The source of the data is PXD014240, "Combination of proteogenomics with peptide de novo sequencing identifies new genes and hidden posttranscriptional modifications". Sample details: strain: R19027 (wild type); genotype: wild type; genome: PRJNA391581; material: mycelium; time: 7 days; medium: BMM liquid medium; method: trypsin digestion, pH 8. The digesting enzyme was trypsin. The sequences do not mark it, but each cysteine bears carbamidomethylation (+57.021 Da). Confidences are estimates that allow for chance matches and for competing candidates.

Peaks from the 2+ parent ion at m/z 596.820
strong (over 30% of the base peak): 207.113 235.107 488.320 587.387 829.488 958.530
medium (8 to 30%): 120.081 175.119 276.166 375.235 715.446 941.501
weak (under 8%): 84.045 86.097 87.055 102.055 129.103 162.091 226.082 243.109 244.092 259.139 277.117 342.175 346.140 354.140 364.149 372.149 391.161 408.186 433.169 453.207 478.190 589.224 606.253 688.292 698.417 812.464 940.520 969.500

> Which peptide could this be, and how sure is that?
SFENQVLVTR
Chance of being right: 99%

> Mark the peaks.
| m/z | ion |
|---|---|
| 84.045 | imm(E-H2O) |
| 86.097 | imm(L/I) |
| 87.055 | imm(N) |
| 102.055 | imm(E) |
| 120.081 | imm(F) |
| 175.119 | y1 |
| 207.113 | a2 |
| 226.082 | int. EN-H2O |
| 235.107 | b2 |
| 243.109 | int. NQ |
| 244.092 | int. EN |
| 259.139 | y2-NH3 |
| 276.166 | y2 |
| 277.117 | int. FE |
| 342.175 | int. NQV |
| 346.140 | b3-H2O |
| 354.140 | int. ENQ-H2O |
| 364.149 | b3 |
| 372.149 | int. ENQ |
| 375.235 | y3 |
| 391.161 | int. FEN |
| 478.190 | b4 |
| 488.320 | y4 |
| 587.387 | y5 |
| 589.224 | b5-NH3 |
| 606.253 | b5 |
| 688.292 | b6-NH3 |
| 698.417 | y6-NH3 |
| 715.446 | y6 |
| 812.464 | y7-NH3 |
| 829.488 | y7 |
| 940.520 | y8-H2O |
| 941.501 | y8-NH3 |
| 958.530 | y8 |

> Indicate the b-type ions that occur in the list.
b2, b3, b4 and b5.

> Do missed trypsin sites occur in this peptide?
None present.